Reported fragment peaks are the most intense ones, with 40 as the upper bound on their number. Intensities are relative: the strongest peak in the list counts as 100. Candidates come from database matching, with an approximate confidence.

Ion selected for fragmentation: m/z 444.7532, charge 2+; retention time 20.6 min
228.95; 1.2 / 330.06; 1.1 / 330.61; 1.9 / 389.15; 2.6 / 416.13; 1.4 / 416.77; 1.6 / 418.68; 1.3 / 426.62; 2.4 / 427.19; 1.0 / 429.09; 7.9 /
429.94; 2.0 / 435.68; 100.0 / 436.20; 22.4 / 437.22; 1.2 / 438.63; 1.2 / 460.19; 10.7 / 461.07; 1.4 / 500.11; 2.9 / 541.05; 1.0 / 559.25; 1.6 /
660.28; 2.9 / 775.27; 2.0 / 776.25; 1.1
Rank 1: ITDVALEK
Confidence: favoured
Alternative assignments: none
Neutral mass: 887.492 Da
Interpreted peaks: y3 389.15, b4 429.09, b4 M+1 429.94, parent-H2O^2+ 435.68, y4 460.19, y4 M+1 461.07, b5 500.11, y7 775.27, y7 M+1 776.25

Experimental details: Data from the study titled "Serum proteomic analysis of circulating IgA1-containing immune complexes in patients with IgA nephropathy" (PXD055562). Sample species: Homo sapiens. Proteins were proteolysed with trypsin. Analysis was carried out on LTQ Orbitrap Velos. Fragment m/z values are accurate only to about 0.5.